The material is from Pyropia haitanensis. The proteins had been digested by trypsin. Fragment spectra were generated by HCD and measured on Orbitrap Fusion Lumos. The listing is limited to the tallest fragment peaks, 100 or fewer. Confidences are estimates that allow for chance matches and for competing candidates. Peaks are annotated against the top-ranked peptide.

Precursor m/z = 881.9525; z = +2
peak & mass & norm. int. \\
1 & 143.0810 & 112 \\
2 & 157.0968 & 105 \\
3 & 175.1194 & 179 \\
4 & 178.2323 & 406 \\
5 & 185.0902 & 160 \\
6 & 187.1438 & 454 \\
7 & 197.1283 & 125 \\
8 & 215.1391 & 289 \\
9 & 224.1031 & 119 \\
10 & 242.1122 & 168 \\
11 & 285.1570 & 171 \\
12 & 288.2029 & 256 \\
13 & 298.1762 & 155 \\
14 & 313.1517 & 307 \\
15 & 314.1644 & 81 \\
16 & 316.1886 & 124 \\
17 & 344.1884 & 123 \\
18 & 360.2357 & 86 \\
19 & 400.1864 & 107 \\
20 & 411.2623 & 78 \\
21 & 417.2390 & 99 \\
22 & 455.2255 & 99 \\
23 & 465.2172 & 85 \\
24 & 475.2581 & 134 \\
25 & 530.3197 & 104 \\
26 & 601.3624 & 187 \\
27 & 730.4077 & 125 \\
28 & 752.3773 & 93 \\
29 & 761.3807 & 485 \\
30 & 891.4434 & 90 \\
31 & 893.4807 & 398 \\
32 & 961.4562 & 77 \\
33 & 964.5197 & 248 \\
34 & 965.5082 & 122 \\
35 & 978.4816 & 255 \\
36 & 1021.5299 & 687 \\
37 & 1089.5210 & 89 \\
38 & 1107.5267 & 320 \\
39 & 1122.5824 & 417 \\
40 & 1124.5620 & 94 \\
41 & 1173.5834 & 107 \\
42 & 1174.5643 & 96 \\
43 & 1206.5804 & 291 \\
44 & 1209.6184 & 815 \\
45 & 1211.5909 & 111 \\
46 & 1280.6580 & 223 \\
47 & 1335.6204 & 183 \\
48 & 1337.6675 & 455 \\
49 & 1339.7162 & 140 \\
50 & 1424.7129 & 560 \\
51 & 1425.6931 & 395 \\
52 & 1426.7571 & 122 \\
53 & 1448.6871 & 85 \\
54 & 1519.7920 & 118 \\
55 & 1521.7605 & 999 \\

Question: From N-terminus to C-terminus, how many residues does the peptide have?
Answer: Peptide length = 18 residues.

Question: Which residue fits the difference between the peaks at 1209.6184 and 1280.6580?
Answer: A residue mass of 71.0371, that of alanine (A), matches the observed gap of 71.0396.

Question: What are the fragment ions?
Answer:
- y1, 175.1194
- y2, 288.2029
- y3, 417.2390
- y4, 530.3197
- y5, 601.3624
- y6, 730.4077
- y7, 893.4807
- y8, 964.5197
- y9, 1021.5299
- y10, 1122.5824
- y11, 1209.6184
- y12, 1280.6580
- y13, 1337.6675
- y14, 1424.7129
- y15, 1521.7605
- y15²⁺, 761.3807
- b2, 143.0810
- y15-H2O²⁺, 752.3773
- PS-CO internal, 157.0968
- PS internal, 185.0902
- VP internal, 197.1283
- PSG-H2O internal, 224.1031
- PSG internal, 242.1122
- PSGA internal, 313.1517

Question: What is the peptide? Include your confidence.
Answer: AAVPSGASTGAYEALELR, probability 99%